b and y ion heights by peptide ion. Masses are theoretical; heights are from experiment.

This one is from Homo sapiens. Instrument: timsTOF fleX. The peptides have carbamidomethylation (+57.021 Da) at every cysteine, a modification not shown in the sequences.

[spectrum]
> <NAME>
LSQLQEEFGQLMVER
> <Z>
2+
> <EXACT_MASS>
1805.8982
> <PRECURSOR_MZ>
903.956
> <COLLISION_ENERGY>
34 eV
m/e | Relative | annotation
:-: | :-: | :-:
403.230 | 704 | y3
442.266 | 694 | b4
534.270 | 439 | y4
570.325 | 1000 | b5
647.354 | 316 | y5
699.367 | 571 | b6
828.410 | 408 | b7
832.435 | 765 | y7
975.478 | 439 | b8
979.503 | 235 | y8
1032.500 | 235 | b9
1160.558 | 377 | b10
1237.588 | 449 | y10
1273.642 | 102 | b11
1365.647 | 184 | y11
1478.731 | 398 | y12
1503.751 | 326 | b13

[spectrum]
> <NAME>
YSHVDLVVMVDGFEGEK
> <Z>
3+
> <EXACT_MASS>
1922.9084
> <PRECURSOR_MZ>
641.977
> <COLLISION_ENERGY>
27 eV
m/e | Relative | annotation
:-: | :-: | :-:
462.219 | 521 | y4
487.230 | 191 | b4
506.226 | 986 | y9^2
522.763 | 288 | b9^2
555.760 | 386 | y10^2
572.297 | 623 | b10^2
602.257 | 326 | b5
609.288 | 335 | y5
629.810 | 428 | b11^2
666.309 | 558 | y6
715.341 | 456 | b6
719.350 | 205 | y13^2
781.336 | 875 | y7
814.409 | 1000 | b7
880.405 | 488 | y8
913.478 | 391 | b8
1011.445 | 609 | y9
1044.518 | 260 | b9
1110.514 | 465 | y10
1209.582 | 172 | y11

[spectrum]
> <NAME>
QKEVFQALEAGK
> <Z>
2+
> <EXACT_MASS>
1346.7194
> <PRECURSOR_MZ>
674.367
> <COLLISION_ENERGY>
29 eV
m/e | Relative | annotation
:-: | :-: | :-:
275.171 | 376 | y3
485.272 | 570 | b4
517.298 | 215 | y5
588.335 | 699 | y6
632.340 | 591 | b5
716.394 | 452 | y7
863.462 | 215 | y8
962.531 | 1000 | y9
1073.563 | 495 | b9
1091.573 | 505 | y10
1144.600 | 753 | b10

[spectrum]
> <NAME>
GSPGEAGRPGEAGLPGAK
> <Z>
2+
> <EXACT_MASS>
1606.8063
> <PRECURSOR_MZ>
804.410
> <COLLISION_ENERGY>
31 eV
m/e | Relative | annotation
:-: | :-: | :-:
372.224 | 1000 | y4
485.308 | 794 | y5
799.431 | 186 | y9
896.484 | 412 | y10
1236.597 | 294 | b14